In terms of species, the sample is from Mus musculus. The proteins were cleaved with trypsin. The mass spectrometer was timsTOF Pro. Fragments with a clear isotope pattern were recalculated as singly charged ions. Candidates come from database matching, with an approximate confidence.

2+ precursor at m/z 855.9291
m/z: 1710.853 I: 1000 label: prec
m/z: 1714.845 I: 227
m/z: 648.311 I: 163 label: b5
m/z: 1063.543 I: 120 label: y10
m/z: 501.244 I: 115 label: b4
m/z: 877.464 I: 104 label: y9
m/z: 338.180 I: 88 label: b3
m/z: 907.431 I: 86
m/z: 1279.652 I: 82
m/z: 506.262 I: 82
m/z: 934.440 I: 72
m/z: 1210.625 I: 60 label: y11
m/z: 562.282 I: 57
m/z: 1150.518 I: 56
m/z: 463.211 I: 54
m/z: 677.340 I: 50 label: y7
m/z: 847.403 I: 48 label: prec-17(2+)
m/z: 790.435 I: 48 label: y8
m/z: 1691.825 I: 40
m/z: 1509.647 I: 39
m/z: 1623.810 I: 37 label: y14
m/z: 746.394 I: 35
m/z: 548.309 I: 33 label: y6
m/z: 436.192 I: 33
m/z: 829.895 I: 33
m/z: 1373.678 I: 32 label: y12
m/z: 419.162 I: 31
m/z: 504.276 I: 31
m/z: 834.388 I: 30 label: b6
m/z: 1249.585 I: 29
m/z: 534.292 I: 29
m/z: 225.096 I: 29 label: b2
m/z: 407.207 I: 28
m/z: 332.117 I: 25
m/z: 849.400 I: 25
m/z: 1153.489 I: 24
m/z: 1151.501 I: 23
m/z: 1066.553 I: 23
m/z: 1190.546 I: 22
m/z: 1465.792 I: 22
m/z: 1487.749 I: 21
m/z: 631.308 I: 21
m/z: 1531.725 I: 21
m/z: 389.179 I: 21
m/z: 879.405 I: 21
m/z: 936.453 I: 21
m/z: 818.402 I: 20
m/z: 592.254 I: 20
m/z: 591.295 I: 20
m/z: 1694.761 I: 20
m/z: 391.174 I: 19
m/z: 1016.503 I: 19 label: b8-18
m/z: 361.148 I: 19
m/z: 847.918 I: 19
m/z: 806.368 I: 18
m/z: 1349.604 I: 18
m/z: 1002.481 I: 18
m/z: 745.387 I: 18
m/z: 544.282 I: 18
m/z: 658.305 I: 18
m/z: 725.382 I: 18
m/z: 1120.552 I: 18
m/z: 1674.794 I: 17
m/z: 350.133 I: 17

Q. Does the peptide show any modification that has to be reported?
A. No reportable modification.

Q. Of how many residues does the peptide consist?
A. Length: 15 residues.

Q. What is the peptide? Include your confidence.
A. SHIYFWSLEGGSLSK (99%)

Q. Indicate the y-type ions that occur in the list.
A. y6, y7, y8, y9, y10, y11, y12 and y14.

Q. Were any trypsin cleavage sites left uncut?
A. No missed sites.

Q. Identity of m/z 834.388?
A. For m/z 834.388, the assignment is b6: the first 6 residues (SHIYFW), charge 1+.

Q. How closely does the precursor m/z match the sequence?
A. The expected m/z is 855.9279, making the error +1.4 ppm.